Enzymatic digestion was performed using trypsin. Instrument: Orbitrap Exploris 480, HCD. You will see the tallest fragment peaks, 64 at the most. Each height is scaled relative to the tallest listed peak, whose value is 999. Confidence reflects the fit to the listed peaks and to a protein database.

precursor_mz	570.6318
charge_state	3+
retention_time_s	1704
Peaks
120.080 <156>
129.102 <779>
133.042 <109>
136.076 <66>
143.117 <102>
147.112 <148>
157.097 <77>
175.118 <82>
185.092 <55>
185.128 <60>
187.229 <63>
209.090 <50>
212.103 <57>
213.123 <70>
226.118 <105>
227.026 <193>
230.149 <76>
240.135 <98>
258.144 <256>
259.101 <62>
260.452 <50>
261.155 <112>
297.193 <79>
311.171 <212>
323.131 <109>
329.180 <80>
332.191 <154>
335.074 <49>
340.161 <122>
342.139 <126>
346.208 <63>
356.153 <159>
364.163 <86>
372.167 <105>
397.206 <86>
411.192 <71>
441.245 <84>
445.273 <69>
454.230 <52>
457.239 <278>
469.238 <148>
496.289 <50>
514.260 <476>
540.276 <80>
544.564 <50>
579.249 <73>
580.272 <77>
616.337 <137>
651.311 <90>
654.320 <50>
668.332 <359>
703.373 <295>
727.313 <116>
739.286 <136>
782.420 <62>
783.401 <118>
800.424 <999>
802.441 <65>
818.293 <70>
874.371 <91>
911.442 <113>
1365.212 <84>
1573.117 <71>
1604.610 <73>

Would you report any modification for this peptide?
Yes, list carbamidomethylation on the N-terminus.

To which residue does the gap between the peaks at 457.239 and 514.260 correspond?
The residue matching the gap of 57.021 is glycine (G), residue mass 57.021.

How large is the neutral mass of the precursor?
Multiplying (m/z − 1.00728) by 3 gives a neutral mass of 1708.874 Da.

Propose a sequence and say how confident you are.
(cam)-VTAQGPGLEPSGNIANK
Probability: 90%
Lower-ranked matches: -

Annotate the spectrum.
129.102 [a1] | 147.112 [y1] | 157.097 [b1] | 185.092 [int. PS] | 185.128 [int. IA] | 212.103 [int. GPG] | 230.149 [a2] | 240.135 [b2-H2O] | 258.144 [b2] | 259.101 [int. SGN] | 261.155 [y2] | 311.171 [b3-H2O] | 329.180 [b3] | 332.191 [y3] | 340.161 [int. QGPG] | 356.153 [int. PSGN] | 397.206 [int. PGLE] | 445.273 [y4] | 457.239 [b4] | 469.238 [int. PSGNI] | 514.260 [b5] | 540.276 [int. PSGNIA] | 616.337 [y6] | 651.311 [b7-NH3] | 668.332 [b7] | 703.373 [y7] | 782.420 [y8-H2O] | 783.401 [y8-NH3] | 800.424 [y8]

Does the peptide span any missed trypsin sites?
It has none.

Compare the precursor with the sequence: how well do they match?
The error is -0.5 ppm, given a calculated m/z of 570.6321.